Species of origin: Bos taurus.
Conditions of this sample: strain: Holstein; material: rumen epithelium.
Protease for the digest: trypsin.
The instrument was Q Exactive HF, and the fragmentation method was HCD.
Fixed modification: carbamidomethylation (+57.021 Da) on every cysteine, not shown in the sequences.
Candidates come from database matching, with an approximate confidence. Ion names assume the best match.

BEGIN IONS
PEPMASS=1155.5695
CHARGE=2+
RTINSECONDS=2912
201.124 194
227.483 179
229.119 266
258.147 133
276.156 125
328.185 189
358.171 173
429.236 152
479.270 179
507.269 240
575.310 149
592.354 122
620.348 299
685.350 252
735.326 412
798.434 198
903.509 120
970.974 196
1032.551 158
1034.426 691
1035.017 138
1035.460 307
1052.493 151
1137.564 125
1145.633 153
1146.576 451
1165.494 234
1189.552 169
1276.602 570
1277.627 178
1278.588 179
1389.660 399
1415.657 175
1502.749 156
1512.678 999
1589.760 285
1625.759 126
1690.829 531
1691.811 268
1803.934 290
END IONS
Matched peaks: y2 +EK (276.16), y5 +GLE (575.31), y6 +C (735.33), y9 +PSN[Deamidated] (1034.43), y10 +M (1165.49), y11 +L (1278.59), y12 +H (1415.66), y13 +P (1512.68), y14 +L (1625.76), b2 +DL (229.12), b3 +V (328.19), b4 +T (429.24), b6 +QQ (685.35), b7 +L (798.43), b9 +PH (1032.55), b10 +L (1145.63), y2-18 (258.15), a2 (201.12), prec-18(2+) (1146.58), int(TQQ) (358.17)
Shortlist:
* DLVTQQLPHLMPSN[Deamidated]CGLEEK, 0.85
* something else, 0.15
Elemental formula: C98H160N26O34S2; Monoisotopic mass: 2309.1032 Da; Explained intensity: 52%; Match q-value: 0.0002; From protein: Protein S100-A14 (S100A14, Q3MHP3); Location: 48-67; Precursor neutral mass: 2309.124 Da